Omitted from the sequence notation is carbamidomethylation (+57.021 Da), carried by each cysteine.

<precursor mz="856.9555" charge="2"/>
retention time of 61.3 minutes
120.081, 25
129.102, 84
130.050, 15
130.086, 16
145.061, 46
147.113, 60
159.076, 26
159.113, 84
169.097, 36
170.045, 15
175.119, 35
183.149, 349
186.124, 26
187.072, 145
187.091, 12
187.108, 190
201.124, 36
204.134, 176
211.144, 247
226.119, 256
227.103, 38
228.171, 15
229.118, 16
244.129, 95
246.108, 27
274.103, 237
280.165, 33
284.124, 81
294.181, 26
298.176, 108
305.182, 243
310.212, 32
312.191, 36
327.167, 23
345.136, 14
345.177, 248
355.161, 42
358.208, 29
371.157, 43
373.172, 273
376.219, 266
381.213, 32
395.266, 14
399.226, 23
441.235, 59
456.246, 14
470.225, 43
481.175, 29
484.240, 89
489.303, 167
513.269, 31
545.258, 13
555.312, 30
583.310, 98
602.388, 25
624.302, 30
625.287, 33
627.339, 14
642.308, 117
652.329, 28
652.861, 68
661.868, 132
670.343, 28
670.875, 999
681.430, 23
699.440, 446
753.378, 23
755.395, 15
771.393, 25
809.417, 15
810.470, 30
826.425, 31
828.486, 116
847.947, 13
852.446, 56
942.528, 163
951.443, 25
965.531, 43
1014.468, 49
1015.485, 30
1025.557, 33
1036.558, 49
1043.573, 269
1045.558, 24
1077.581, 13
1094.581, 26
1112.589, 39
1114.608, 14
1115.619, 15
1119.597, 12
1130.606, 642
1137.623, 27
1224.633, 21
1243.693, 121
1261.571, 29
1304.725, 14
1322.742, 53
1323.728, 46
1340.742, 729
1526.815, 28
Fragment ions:
670.875	y13²⁺
1340.742	y13
1130.606	y11
699.440	y7
183.149	int. PL-CO
373.172	b4
1043.573	y10
376.219	y4
226.119	b3-H2O
345.177	a4
211.144	int. PL
305.182	y3
274.103	int. SGE
187.108	b2
204.134	y2
489.303	y5
942.528	y9
187.072	int. GE
661.868	y13-H2O²⁺
1243.693	y12
642.308	int. PLSTNE
828.486	y8
298.176	int. PLS
583.310	b6
244.129	b3
159.113	a2
129.102	y1-H2O
284.124	int. GEP
147.113	y1
1322.742	y13-H2O
1014.468	b10
145.061	int. SG
371.157	int. SGEP
470.225	b5
355.161	b4-H2O
1112.589	y11-H2O
227.103	int. EP
169.097	b2-H2O
201.124	int. LS
280.165	int. PLS-H2O
1025.557	y10-H2O
513.269	int. PLSTN
810.470	y8-H2O
555.312	a6
358.208	y4-H2O
670.343	b7
1526.815	y15
652.329	b7-H2O
186.124	y2-H2O
159.076	int. TG
771.393	b8
602.388	y6
399.226	int. PLST
753.378	b8-H2O
681.430	y7-H2O
130.086	y1-NH3
755.395	y15-NH3²⁺
395.266	int. PILA
847.947	prec-H2O²⁺
Putative peptide: VSGEPLSTNEPILATGK
Posterior probability: 99%
Modified residues: none; Chemical formula: C74H125N19O27; Calculated mass: 1711.8992 Da; Explained intensity: 87%; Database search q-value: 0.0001; Residues the ladder does not order: V1-S2

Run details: Sample from Methylocystis hydrogenophila. Sample details: strain: SC2; material: cells. The proteins underwent trypsin digestion. MS used: Q Exactive.